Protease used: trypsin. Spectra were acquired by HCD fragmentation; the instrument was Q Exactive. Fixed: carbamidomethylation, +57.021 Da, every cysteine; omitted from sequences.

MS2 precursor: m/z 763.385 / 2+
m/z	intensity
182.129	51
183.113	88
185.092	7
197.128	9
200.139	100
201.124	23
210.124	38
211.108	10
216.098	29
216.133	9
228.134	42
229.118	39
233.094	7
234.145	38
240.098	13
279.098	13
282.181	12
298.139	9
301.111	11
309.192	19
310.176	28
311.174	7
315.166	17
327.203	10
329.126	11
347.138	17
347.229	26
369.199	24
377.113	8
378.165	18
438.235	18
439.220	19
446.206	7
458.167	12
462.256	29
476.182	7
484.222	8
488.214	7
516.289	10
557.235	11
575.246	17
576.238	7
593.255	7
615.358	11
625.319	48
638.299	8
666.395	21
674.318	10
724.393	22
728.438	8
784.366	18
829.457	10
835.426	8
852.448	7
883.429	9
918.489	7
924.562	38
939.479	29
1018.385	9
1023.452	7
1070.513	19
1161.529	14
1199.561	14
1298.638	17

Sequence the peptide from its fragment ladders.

With a charge of 2+, the precursor at m/z 763.385 amounts to 1524.755 Da as a neutral molecule.

Here is the y series, read from the C-terminus and starting from water plus a proton (19.018):
y2 234.145: +215.127 = a gap that fits K + S (order open)
y3 347.229: +113.084 = L/I
y4 462.256: +115.027 = D
y5 625.319: +163.063 = Y
y6 724.393: +99.074 = V
y7 852.448: +128.055 = Q
y8 939.479: +87.031 = S
y9 1070.513: +131.034 = M
y10 1199.561: +129.048 = E
y11 1298.638: +99.077 = V
Intact peptide (MH+) less the final y ion: 227.12 = a gap that fits A + R, or L/I + N, or Q + V (order open)

b ladder, starting at 1.007 for a proton, read from the N-terminus:
b2 228.134: +227.127 = a gap that fits A + R, or L/I + N, or Q + V (order open)
b3 327.203: +99.069 = V
b? 674.318: +347.115 = a gap of unknown composition

Partial sequence: [227.127 Da]VEMSQVYDL[215.127 Da]. Mass does not tell L from I, so L stands for either.

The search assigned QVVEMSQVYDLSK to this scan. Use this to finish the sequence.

QV weighs 227.127, for the gap of 227.127.
SK weighs 215.127, for the gap of 215.127.
Total: 1524.749 Da calculated, 1524.755 Da from the precursor.

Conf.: confident
Interpreted peaks: y2 +SK at 234.145, y3 +L at 347.229, y4 +D at 462.256, y5 +Y at 625.319, y6 +V at 724.393, y7 +Q at 852.448, y8 +S at 939.479, y9 +M at 1070.513, y10 +E at 1199.561, y11 +V at 1298.638, b2 +QV at 228.134, b3 +V at 327.203, b6 +EMS at 674.318, y2-H2O at 216.133, y7-NH3 at 835.426, b2-H2O at 210.124, b2-NH3 at 211.108, b3-H2O at 309.192, b3-NH3 at 310.176, b4-H2O at 438.235, b4-NH3 at 439.220, b7-H2O at 784.366, b8-H2O at 883.429, b10-H2O at 1161.529, a2 at 200.139, int. LS-H2O at 183.113, int. LS at 201.124, int. SQ at 216.098, int. VE at 229.118, int. YD at 279.098, int. SQV at 315.166, int. MSQ-H2O at 329.126, int. MSQ at 347.138, int. VYD at 378.165, int. MSQV at 446.206, int. EMSQ at 476.182